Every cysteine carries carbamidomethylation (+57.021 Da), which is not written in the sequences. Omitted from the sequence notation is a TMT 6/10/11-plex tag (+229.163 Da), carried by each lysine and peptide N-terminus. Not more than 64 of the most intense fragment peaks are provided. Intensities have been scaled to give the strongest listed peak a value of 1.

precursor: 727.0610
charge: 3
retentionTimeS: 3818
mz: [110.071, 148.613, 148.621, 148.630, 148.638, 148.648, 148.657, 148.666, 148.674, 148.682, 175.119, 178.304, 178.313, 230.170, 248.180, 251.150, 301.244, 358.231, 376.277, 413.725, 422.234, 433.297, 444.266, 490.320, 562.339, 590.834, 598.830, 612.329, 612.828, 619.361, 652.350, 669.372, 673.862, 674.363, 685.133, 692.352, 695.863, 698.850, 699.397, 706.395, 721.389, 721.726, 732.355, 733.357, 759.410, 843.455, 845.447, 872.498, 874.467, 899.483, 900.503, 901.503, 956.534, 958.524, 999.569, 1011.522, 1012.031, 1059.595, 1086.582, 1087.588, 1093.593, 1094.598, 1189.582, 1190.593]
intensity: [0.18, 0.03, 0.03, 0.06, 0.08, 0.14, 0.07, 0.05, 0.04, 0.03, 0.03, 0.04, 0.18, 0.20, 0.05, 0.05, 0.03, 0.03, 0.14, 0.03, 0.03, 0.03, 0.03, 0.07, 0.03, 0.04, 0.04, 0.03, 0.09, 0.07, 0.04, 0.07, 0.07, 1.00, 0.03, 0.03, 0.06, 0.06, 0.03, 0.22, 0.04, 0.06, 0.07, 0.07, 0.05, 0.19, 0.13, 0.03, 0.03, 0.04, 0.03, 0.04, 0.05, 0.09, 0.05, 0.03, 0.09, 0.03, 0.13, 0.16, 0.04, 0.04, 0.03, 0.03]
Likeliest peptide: VDCQLLQHLHSENK
Reliability: 99%
Other possibilities: -
PTMs: only the fixed ones; Calculated mass: 2178.1621 Da; Matched intensity: 40%; Observed mass: 2178.161 Da
Fragment ions:
376.277 → y1+
490.320 → y2+
619.361 → y3+
706.395 → y4+
843.455 → y5+
422.234 → y5++
956.534 → y6+
1093.593 → y7+
444.266 → b2+
732.355 → b4+
845.447 → b5+
958.524 → b6+
1086.582 → b7+
612.329 → b8++
301.244 → a1+
721.389 → precursor-NH3+++
110.071 → Imm-H
230.170 → intact tag
721.726 → precursor-NH3+++ isotope
1087.588 → b7+ isotope
1094.598 → y7+ isotope
Looks chimeric with: QVALDSGVPAIAEHEGK, charge 3, m/z 727.08; its peaks: y2+ 433.297, y3+ 562.339, y4+ 699.397, y6+ 899.483, b7+ 900.503, b8+ 999.569

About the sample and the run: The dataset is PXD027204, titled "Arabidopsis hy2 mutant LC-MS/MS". Species sampled: Arabidopsis thaliana. Experimental condition: strain: Col-4; material: seedlings; genotype: wild type; medium: half-strength Murashige and Skoog, 1% sucrose, agar; fraction: 5. The enzyme used for digestion was trypsin. The peptide ions were fragmented by HCD; the mass spectrometer was Orbitrap Fusion Lumos.